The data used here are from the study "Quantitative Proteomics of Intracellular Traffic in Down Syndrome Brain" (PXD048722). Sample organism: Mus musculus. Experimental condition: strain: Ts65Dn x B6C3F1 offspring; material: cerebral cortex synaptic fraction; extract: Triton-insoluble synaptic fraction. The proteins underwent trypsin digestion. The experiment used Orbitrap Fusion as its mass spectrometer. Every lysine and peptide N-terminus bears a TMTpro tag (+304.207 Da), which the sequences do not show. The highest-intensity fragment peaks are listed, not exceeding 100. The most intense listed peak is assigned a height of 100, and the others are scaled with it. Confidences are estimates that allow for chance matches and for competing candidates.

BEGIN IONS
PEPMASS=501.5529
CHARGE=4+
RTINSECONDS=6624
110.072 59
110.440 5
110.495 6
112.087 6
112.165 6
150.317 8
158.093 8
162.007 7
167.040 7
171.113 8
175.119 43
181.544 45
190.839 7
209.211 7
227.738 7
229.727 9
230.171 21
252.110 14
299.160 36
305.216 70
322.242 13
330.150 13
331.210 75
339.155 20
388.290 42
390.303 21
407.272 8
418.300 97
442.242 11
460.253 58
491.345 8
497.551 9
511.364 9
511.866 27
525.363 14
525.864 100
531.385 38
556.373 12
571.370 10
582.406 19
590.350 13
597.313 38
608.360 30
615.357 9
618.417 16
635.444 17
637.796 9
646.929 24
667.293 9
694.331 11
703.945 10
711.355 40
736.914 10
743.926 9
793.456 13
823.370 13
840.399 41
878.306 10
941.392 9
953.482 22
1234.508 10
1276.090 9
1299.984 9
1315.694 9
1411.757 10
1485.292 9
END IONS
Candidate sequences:
- IISKIENHEGVR: 0.99
Mods: only the fixed ones
Chemical formula: C76[13C]14H153N21[15N]4O25
Monoisotopic mass: 2002.1821 Da
Intensity explained: 64%
Bonds covered: 10 of 11
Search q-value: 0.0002
Species: Mus musculus
Precursor neutral mass: 2002.182 Da
Order not shown by the fragments: G10-V11
Fragment ions: 175.12 is y1 | 331.21 is y3 | 460.25 is y4 | 597.31 is y5 | 299.16 is y5(2+) | 711.36 is y6 | 840.40 is y7 | 953.48 is y8 | 736.91 is y10(2+) | 793.46 is y11(2+) | 418.30 is b1 | 531.39 is b2 | 618.42 is b3 | 525.86 is b4(2+) | 582.41 is b5(2+) | 646.93 is b6(2+) | 703.95 is b7(2+) | 158.09 is y1-NH3 | 442.24 is y4-H2O | 694.33 is y6-NH3 | 823.37 is y7-NH3 | 390.30 is a1 | 252.11 is internal NH | 110.07 is imm(H) | 112.09 is imm(R-NH3) | 305.22 is cleaved tag